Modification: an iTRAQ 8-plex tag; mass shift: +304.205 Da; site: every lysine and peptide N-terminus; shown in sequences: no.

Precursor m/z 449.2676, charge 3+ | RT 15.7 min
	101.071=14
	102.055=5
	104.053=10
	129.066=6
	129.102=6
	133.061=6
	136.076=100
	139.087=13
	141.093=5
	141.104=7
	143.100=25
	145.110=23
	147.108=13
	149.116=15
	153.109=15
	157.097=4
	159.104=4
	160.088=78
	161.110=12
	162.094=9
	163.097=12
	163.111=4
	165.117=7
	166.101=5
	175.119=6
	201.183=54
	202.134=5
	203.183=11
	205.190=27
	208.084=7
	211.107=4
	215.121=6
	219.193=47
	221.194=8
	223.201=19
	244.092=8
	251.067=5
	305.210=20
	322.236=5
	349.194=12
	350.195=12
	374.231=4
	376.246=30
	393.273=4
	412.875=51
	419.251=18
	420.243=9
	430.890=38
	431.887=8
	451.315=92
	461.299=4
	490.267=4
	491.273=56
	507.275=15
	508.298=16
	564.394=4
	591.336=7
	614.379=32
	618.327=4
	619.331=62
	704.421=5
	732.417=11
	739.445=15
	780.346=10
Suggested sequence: GEAGLYK - 0.95
PTMs: only the fixed ones
Chemical formula: C47[13C]14H100N14[15N]2O17
Precursor mass error: -3.9 ppm
Explained intensity: 34%
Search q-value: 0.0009
Precursor neutral mass: 1344.781 Da
Labelled peaks:
	101.071=14 [n/a]
	102.055=5 [Imm-E]
	104.053=10 [n/a]
	129.066=6 [n/a]
	129.102=6 [n/a]
	133.061=6 [n/a]
	136.076=100 [Imm-Y]
	139.087=13 [n/a]
	141.093=5 [n/a]
	141.104=7 [n/a]
	143.100=25 [n/a]
	145.110=23 [n/a]
	147.108=13 [n/a]
	149.116=15 [n/a]
	153.109=15 [n/a]
	157.097=4 [n/a]
	159.104=4 [n/a]
	160.088=78 [n/a]
	161.110=12 [n/a]
	162.094=9 [n/a]
	163.097=12 [n/a]
	163.111=4 [n/a]
	165.117=7 [n/a]
	166.101=5 [n/a]
	175.119=6 [n/a]
	201.183=54 [n/a]
	202.134=5 [n/a]
	203.183=11 [n/a]
	205.190=27 [n/a]
	208.084=7 [n/a]
	211.107=4 [n/a]
	215.121=6 [n/a]
	219.193=47 [n/a]
	221.194=8 [n/a]
	223.201=19 [n/a]
	244.092=8 [n/a]
	251.067=5 [n/a]
	305.210=20 [cleaved tag]
	322.236=5 [n/a]
	349.194=12 [n/a]
	350.195=12 [n/a]
	374.231=4 [n/a]
	376.246=30 [n/a]
	393.273=4 [n/a]
	412.875=51 [n/a]
	419.251=18 [n/a]
	420.243=9 [n/a]
	430.890=38 [n/a]
	431.887=8 [n/a]
	451.315=92 [y1]
	461.299=4 [n/a]
	490.267=4 [n/a]
	491.273=56 [b2]
	507.275=15 [n/a]
	508.298=16 [n/a]
	564.394=4 [n/a]
	591.336=7 [a4]
	614.379=32 [y2]
	618.327=4 [n/a]
	619.331=62 [b4]
	704.421=5 [a5]
	732.417=11 [b5]
	739.445=15 [n/a]
	780.346=10 [n/a]

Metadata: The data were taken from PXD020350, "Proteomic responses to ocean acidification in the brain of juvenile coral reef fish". The sample under study is from Acanthochromis polyacanthus. Whole brain proteins from AllPrep flow-through, acetone precipitated, urea lysis, trypsin digestion, Sep-Pak desalting, iTRAQ 8-plex labelling of pooled samples, SCX fractionation into 15 fractions, nanoLC-MS/MS on Q Exactive HF, positive mode, top-10 HCD, three technical replicates. Recorded for this sample: material: whole brain; time: juvenile, 5 weeks old; extract: protein, tryptic peptides, SCX fractionated; mixed channels: control and elevated CO2 (short-term, long-term, inter-generational) for sensitive and tolerant parental phenotypes. Digestion: trypsin. Acquired on Q Exactive HF.